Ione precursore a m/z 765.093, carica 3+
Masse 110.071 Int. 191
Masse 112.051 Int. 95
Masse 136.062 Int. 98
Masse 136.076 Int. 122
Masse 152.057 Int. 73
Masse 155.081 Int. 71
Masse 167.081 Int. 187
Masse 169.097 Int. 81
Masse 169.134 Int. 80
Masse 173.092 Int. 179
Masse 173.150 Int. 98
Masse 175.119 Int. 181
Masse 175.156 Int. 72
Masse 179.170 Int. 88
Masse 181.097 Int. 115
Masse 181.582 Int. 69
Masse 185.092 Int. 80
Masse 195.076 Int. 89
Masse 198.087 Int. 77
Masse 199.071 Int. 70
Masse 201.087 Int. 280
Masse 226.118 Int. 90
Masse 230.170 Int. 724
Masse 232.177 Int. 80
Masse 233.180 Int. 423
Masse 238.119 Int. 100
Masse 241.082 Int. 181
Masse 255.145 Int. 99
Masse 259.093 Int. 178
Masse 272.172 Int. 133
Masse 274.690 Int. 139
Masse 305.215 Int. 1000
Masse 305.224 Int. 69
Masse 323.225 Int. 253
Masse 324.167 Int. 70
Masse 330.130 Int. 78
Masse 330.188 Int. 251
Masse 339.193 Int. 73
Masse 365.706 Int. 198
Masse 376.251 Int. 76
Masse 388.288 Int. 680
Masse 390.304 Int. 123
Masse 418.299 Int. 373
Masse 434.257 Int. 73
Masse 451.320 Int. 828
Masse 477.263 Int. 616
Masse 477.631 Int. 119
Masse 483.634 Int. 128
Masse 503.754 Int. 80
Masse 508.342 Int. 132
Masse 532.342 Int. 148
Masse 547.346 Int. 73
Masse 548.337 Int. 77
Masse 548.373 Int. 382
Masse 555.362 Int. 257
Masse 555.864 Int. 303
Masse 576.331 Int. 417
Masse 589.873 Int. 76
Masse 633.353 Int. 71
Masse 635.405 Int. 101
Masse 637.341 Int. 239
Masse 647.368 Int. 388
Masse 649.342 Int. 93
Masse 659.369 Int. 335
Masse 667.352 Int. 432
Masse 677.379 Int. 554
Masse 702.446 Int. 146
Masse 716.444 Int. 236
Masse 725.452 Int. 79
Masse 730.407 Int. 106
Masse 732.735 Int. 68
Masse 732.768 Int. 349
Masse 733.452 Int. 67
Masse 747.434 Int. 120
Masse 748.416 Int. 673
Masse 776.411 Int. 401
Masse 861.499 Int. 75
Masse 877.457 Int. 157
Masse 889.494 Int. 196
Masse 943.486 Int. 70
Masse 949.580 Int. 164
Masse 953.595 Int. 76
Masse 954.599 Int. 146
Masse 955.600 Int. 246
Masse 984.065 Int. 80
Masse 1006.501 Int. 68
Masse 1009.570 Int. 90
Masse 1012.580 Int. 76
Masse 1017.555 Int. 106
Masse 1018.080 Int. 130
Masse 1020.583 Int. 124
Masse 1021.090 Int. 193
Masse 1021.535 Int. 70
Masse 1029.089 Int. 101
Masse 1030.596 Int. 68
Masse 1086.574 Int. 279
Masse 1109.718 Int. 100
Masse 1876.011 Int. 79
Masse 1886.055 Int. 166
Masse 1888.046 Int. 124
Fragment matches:
305.22	intact tag
451.32	y1
748.42	a4
776.41	b4
647.37	b3
418.30	b1
555.86	y4^2 M+1
1086.57	b7-H3PO4
555.36	y4^2
889.49	b5
532.34	b2
390.30	a1
1017.56	b6
1109.72	y4
589.87	y5-H3PO4^2
861.50	a5
Sequence: (tmtpro)-LNDELQS(ph)PEK(tmtpro)K(tmtpro)
Certainty: 99%
Close rivals: none found
PTMs: a TMTpro tag on the N-terminus, phosphorylation on S7, a TMTpro tag on K10 and a TMTpro tag on K11
Elemental formula: C79[13C]21H169N18[15N]6O33P
Monoisotopic mass: 2292.2548 Da
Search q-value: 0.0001
Observed mass: 2292.257 Da

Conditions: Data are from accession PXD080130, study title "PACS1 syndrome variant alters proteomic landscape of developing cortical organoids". The sample under study is from Homo sapiens. Recorded for this sample: material: cortical organoids. Enzyme used for proteolysis: trypsin. Mass spectrometer Orbitrap Fusion Lumos, fragmentation HCD.